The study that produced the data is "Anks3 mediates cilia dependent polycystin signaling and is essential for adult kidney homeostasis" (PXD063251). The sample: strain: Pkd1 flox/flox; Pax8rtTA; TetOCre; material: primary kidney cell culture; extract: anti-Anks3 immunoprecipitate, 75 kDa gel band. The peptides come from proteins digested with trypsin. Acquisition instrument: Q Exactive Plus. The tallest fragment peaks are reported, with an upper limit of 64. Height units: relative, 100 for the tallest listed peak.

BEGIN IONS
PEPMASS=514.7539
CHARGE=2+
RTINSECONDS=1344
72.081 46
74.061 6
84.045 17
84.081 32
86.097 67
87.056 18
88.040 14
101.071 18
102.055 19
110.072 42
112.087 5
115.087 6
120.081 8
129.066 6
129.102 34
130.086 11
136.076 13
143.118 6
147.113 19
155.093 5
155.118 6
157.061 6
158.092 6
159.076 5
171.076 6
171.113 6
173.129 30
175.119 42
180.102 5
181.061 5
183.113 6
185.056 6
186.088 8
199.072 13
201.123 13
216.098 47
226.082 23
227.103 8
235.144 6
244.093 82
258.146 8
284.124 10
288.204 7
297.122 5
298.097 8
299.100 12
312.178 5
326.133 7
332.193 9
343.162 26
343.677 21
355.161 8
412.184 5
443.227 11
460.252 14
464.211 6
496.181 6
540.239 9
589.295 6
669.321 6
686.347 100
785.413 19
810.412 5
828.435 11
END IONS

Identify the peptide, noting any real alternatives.
NEVPEQGQK (prob. 99%)

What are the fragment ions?
686.347 y_6; 244.093 b_2; 216.098 a_2; 72.081 imm V; 129.102 y_1-H2O; 84.081 imm K-NH3; 343.162 b_3; 226.082 b_2-H2O; 343.677 y_6++; 102.055 imm E; 147.113 y_1; 785.413 y_7; 101.071 imm Q; 87.056 a_1; 84.045 imm E-H2O; 460.252 y_4; 130.086 y_1-NH3; 443.227 y_4-NH3; 540.239 internal-PEQGQ; 332.193 y_3; 227.103 internal-PE; 355.161 internal-PEQ; 186.088 internal-QG; 258.146 y_2-NH3; 326.133 b_3-NH3; 158.092 internal-QG-CO; 589.295 y_5; 669.321 y_6-NH3; 412.184 internal-PEQG

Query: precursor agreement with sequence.
Calculated m/z: 514.7540; error: -0.2 ppm.

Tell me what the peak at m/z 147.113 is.
What appears at m/z 147.113 is y_1, namely the last residue (K), charge 1+.

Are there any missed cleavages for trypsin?
Zero missed sites.

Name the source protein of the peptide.
LIM and calponin homology domains-containing protein 1 (Limch1, Q3UH68), residues 688 to 696.